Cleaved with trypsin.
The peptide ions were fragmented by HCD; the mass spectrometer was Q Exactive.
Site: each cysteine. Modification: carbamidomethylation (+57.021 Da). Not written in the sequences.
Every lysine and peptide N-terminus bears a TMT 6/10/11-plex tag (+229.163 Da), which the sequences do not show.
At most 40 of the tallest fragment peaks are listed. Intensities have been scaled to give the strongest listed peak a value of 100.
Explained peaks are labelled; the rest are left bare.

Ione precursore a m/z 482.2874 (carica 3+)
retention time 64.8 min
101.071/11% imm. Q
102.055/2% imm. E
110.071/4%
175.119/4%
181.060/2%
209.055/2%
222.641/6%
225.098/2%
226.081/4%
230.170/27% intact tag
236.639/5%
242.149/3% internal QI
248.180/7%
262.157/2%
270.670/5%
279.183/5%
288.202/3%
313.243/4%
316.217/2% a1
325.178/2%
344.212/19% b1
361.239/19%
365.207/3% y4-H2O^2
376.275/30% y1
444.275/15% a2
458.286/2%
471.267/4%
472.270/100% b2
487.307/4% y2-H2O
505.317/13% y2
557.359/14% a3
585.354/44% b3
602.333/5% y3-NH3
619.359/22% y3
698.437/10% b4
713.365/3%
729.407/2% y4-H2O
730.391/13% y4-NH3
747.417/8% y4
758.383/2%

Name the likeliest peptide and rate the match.
NQILQNEK (confidence 99%)

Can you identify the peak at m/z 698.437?
Peak at m/z 698.437, assigned b4: the first 4 residues (NQIL), charge 1+.